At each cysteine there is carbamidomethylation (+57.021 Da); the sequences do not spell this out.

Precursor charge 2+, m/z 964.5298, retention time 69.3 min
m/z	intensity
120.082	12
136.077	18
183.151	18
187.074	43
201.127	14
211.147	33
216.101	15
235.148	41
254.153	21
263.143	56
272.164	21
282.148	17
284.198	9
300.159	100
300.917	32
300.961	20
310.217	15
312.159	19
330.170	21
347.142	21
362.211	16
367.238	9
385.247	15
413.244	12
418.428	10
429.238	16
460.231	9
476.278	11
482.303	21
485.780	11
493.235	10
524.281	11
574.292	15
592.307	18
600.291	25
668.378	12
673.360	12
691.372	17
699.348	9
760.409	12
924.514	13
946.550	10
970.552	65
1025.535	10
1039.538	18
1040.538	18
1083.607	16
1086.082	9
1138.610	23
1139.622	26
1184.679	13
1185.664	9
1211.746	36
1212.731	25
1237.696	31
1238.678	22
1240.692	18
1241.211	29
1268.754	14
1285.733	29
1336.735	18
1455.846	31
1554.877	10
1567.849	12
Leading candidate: VYVTEVVVDTFSLLESK (0.99)
PTMs: none; Elemental formula: C89H142N18O29; Precursor error: +13.5 ppm; Explained intensity: 33%; Backbone bonds with an ion: 8 of 16; Protein match: Single-stranded DNA-binding protein (ssb, A0A2R8A455); Position in protein: 90-106; Taxon: Carnobacterium divergens; Precursor neutral mass: 1927.045 Da
Annotated peaks: {"imm(F)": 120.08, "imm(Y)": 136.08, "a2": 235.15, "b2": 263.14, "internal VTE-H2O": 312.16, "internal VTE": 330.17, "b3": 362.21, "internal VVVD": 413.24, "internal VTEV": 429.24, "y4": 476.28, "internal YVTE": 493.24, "b5-H2O": 574.29, "b5": 592.31, "b6-H2O": 673.36, "b6": 691.37, "y8": 924.51, "y9": 1039.54, "y9 isotope": 1040.54, "y10": 1138.61, "y10 isotope": 1139.62, "y11": 1237.70, "y12": 1336.74}

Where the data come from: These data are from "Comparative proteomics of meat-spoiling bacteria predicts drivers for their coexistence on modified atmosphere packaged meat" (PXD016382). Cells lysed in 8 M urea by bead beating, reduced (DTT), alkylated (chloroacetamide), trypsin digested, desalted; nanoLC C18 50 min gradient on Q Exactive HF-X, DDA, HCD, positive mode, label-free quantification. The sample: material: bacterial cells; medium: meat simulation medium; time: exponential growth phase. Digestion enzyme: trypsin. The mass spectrometer used was Q Exactive HF-X, with HCD as the fragmentation method.